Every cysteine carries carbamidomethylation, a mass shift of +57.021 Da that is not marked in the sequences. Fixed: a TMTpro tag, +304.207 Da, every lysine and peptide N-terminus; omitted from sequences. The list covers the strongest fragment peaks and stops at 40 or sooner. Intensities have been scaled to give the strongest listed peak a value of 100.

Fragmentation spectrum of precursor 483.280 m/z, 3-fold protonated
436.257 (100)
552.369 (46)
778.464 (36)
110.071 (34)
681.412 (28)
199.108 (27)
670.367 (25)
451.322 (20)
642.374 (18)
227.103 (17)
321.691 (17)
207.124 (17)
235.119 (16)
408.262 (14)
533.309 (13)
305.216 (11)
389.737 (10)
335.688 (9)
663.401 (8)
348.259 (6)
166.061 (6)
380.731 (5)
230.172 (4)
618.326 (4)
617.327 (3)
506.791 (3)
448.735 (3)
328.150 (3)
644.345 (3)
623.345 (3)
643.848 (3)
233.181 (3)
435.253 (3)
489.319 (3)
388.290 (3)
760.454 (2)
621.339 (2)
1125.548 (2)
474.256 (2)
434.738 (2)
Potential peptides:
  MPHPETK | 0.99
Modifications: only the fixed ones
Bond coverage: 6 of 6
Order not fixed by the main ion series: none
Fragment assignments: 451.322 -> y1 | 552.369 -> y2 | 681.412 -> y3 | 778.464 -> y4 | 389.737 -> y4 2+ | 506.791 -> y6 2+ | 436.257 -> b1 | 533.309 -> b2 | 670.367 -> b3 | 335.688 -> b3 2+ | 448.735 -> b5 2+ | 663.401 -> y3-H2O | 760.454 -> y4-H2O | 380.731 -> y4-H2O 2+ | 408.262 -> a1 | 642.374 -> a3 | 199.108 -> PE-CO internal | 207.124 -> PH-CO internal | 227.103 -> PE internal | 235.119 -> PH internal | 328.150 -> PET internal | 110.071 -> imm. H | 305.216 -> intact tag

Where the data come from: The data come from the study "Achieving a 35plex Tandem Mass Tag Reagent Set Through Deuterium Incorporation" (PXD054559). Sampled organism(s): Homo sapiens. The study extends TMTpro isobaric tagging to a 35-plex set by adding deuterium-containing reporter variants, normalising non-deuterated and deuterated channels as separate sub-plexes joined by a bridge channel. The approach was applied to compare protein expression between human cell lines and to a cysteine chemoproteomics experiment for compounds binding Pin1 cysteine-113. Proteins were subjected to digestion with trypsin. Fragmentation mode: HCD.